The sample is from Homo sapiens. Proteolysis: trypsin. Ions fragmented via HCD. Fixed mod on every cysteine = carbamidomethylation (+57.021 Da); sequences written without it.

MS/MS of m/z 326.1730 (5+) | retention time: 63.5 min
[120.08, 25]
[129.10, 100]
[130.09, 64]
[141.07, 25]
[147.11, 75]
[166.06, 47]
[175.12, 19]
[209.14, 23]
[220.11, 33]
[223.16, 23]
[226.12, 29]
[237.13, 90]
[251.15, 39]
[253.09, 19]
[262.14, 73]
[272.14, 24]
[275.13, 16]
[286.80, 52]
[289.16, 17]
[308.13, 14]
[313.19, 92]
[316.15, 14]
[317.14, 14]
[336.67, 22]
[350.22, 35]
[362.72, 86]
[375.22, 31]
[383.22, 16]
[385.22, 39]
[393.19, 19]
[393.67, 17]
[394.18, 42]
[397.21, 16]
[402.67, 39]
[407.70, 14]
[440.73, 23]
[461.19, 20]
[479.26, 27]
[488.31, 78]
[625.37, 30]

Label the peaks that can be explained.
y(1)-H2O (129.10) | y(1)-NH3 (130.09) | y(1) (147.11) | int VH-CO (209.14) | int HL-CO (223.16) | int VH (237.13) | int HL (251.15) | int DH (253.09) | y(2) (262.14) | int HH (275.13) | b(6)-H2O(2+) (308.13) | y(5)(2+) (313.19) | b(6)(2+) (317.14) | int VHL (350.22) | y(6)(2+) (362.72) | y(3) (375.22) | b(8)-H2O(2+) (393.67) | b(8)(2+) (402.67) | b(4) (461.19) | int HLID (479.26) | y(4) (488.31) | y(5) (625.37)

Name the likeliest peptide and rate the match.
{"ADHHATNGVVHLIDK": "secure"}